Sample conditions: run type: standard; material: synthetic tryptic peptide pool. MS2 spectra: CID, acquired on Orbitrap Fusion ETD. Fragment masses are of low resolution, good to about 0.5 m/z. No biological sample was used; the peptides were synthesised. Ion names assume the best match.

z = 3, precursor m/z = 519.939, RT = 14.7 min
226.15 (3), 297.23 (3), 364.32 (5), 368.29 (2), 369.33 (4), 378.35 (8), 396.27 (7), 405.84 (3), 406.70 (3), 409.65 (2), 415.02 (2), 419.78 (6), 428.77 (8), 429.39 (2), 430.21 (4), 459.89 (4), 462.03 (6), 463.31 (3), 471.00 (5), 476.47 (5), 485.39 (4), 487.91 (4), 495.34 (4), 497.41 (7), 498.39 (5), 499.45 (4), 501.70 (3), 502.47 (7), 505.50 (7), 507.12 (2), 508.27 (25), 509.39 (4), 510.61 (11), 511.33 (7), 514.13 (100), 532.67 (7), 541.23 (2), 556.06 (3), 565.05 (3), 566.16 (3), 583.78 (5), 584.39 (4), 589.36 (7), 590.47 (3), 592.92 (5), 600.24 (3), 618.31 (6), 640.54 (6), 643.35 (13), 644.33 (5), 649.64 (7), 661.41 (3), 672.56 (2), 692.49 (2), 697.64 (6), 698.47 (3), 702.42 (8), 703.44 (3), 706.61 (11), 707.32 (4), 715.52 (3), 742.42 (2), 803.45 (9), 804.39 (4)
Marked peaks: y5 at 589.36, y6 at 702.42, y7 at 803.45, b4 at 430.21, b6 at 618.31, b8++ at 428.77, b13++ at 706.61, b2-H2O at 226.15, y5 iso1 at 590.47, y6 iso1 at 703.44, y7 iso1 at 804.39
Possible sequences: {"RSGETSHTISQLNK": "99%"}
Modifications: none; Molecular formula: C63H108N22O24; Calculated mass: 1556.7907 Da; Backbone bonds with an ion: 6 of 13; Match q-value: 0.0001; Stretches of unproven order: R1-E4, T5-S6, S10-N13